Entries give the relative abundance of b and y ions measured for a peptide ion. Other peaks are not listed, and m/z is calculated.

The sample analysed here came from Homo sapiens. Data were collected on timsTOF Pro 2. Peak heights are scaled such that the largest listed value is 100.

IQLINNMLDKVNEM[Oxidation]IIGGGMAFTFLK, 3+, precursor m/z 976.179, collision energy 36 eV
355.234 90 b3
407.265 44 y3
468.318 63 b4
508.313 59 y4
696.404 20 b6
698.884 55 b12^2
726.419 68 y6
822.910 91 y15^2
836.923 62 b14^2
857.459 34 y7
893.466 30 b15^2
914.480 40 y8
936.492 44 y17^2
940.528 17 b8
950.008 42 b16^2
971.502 100 y9
978.518 42 b17^2
1007.029 38 b18^2
1028.523 51 y10
1035.540 64 b19^2
1055.555 25 b9
1101.060 42 b20^2
1136.578 73 b21^2
1141.607 86 y11
1173.089 66 y21^2
1254.692 30 y12
1286.652 40 y23^2
1390.713 51 b25^2
1401.727 31 y13

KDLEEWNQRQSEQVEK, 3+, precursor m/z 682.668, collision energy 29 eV
375.224 80 y3
486.256 81 b4
615.298 100 b5
836.390 24 b13^2
885.924 70 b14^2
901.937 10 y14^2
959.451 95 y15^2

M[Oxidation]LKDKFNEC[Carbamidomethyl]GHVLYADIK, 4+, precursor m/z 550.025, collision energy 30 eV
260.197 100 y2
375.224 51 y3
446.261 30 y4
511.752 63 b8^2
588.298 49 y10^2
609.324 40 y5
620.278 68 b10^2
632.344 67 b5
652.819 55 y11^2
688.808 66 b11^2
709.840 42 y12^2
722.408 39 y6
738.342 59 b12^2
783.375 72 y13^2
794.884 35 b13^2
821.477 35 y7
904.935 58 y15^2
969.448 26 b16^2
1175.588 19 y10
1239.550 46 b10

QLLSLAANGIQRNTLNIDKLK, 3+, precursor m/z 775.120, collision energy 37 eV
242.150 82 b2
355.234 50 b3
442.266 65 b4
503.319 58 y4
555.350 43 b5
607.864 83 y10^2
671.894 66 y11^2
730.446 53 y6
756.946 100 y13^2
813.968 86 y14^2
849.487 57 y15^2
885.005 96 y16^2
941.547 80 y17^2
944.578 41 y8
985.063 79 y18^2
1041.605 81 y19^2
1089.124 37 b20^2
1098.147 90 y20^2

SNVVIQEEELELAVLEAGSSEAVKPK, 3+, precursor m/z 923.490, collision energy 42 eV
202.082 38 b2
301.151 100 b3
372.261 11 y3
400.219 23 b4
423.240 19 y8^2
513.303 51 b5
542.366 25 y5
551.791 28 y11^2
641.362 29 b6
758.441 17 y7
770.404 22 b7
814.449 17 y16^2
902.494 19 y9
935.512 14 y18^2
973.531 19 y10
1000.033 24 y19^2
1064.555 25 y20^2
1102.574 24 y11
1128.584 9 y21^2
1141.573 5 b10
1185.126 22 y22^2
1215.658 36 y12
1234.660 34 y23^2
1270.616 13 b11
1314.726 17 y13
1385.763 10 y14
1454.737 17 b13
1553.806 11 b14

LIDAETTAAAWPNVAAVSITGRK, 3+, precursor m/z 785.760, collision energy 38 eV
342.202 70 b3
413.239 43 b4
461.283 30 y4
501.309 44 y10^2
542.282 70 b5
574.367 34 y5
606.857 60 y12^2
643.330 41 b6
661.399 50 y6
699.896 78 y13^2
735.415 23 y14^2
760.468 37 y7
770.933 29 y15^2
806.452 100 y16^2
815.415 40 b8
831.505 18 y8
856.976 70 y17^2
886.452 40 b9
902.542 33 y9
907.500 81 y18^2
957.489 37 b10
972.021 50 y19^2
1001.610 24 y10
1007.539 55 y20^2
1065.053 54 y21^2
1115.653 49 y11
1212.706 77 y12
1469.822 30 y14
1540.859 23 y15